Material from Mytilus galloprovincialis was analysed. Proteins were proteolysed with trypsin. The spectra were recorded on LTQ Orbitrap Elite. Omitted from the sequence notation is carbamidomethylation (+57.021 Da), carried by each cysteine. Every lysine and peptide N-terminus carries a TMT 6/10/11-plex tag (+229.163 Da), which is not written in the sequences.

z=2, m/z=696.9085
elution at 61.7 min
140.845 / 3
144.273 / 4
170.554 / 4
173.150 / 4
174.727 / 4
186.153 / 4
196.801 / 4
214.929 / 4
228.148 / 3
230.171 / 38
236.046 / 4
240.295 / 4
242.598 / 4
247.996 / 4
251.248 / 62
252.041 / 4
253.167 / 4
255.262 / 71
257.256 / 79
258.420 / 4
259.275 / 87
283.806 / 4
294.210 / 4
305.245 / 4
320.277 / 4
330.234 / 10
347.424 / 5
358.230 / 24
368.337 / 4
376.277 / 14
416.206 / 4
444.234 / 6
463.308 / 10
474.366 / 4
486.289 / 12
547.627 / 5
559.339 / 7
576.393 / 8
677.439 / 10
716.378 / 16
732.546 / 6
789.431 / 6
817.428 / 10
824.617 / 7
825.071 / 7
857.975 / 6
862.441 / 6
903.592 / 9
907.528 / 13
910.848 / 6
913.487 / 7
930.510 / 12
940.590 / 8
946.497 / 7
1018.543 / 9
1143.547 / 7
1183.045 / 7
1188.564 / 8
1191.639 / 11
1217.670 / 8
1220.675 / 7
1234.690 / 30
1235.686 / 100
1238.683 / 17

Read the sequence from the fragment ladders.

With m/z 696.9085 and charge 2+, the precursor has a neutral mass of 1391.802 Da.

y ladder, starting at 19.018 for water plus a proton, read from the C-terminus:
y1 376.277: +357.259 = K(+229.16)
y2 463.308: +87.031 = S
y3 576.393: +113.085 = L/I
y4 677.439: +101.046 = T
y6 907.528: +230.089 = a gap that may be E + T, or M + V (this step gives no order)
Difference between MH+ and the last y ion: 485.28 = perhaps Q + Q, after taking off the terminal +229.16

b series, read from the N-terminus, beginning at a proton (1.007):
b1 358.230: +357.223 = Q with the terminal +229.16
b2 486.289: +128.059 = Q
b4 716.378: +230.089 = a gap that may be E + T, or M + V (this step gives no order)
b5 817.428: +101.050 = T
b6 930.510: +113.082 = L/I
The gap from the last b ion to the whole peptide (MH+, less water) is 444.29, which corresponds to a gap that may be K(+229.16) + S (this step gives no order)

Sequence with mass gaps: QQ<gap 230.089>TLSK. Leu and Ile weigh the same, so both are written L.

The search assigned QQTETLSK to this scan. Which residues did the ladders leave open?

TE accounts for the 230.089 gap (calc. 230.090).
Calculated mass 1391.803 Da; observed 1391.802 Da.

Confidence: 99%
Assignments: 376.28: y1+ | 463.31: y2+ | 576.39: y3+ | 677.44: y4+ | 907.53: y6+ | 358.23: b1+ | 486.29: b2+ | 716.38: b4+ | 817.43: b5+ | 930.51: b6+ | 913.49: b6-NH3+ | 330.23: a1+ | 559.34: a3+ | 789.43: a5+ | 230.17: whole tag